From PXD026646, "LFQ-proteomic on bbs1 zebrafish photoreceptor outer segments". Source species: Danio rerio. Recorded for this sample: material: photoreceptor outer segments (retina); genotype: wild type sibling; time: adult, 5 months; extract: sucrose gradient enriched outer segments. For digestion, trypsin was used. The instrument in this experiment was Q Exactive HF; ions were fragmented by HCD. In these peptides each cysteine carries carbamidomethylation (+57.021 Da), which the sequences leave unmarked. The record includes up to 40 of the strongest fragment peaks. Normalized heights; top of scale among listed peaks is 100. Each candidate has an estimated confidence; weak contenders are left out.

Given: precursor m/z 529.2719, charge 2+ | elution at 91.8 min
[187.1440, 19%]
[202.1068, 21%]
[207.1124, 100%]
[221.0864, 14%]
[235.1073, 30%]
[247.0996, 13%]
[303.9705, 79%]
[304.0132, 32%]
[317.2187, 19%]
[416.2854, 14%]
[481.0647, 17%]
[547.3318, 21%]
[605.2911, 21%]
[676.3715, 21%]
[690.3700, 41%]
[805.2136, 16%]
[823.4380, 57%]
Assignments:
317.22	y3+ +GLK
416.29	y4+ +V
547.33	y5+ +M
676.37	y6+ +E
823.44	y7+ +F
235.11	b2+ +SF
207.11	a2+
Sequences that fit: {"SFFEMVGLK": "99%"}
Modifications: none; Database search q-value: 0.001; From protein: Parvalbumin 6 isoform X1 (pvalb6, A0AC58IIH2); Residues: 122-130; Taxon: Danio rerio; Observed mass: 1056.529 Da; Order not fixed by the main ion series: S1-F2, G7-K9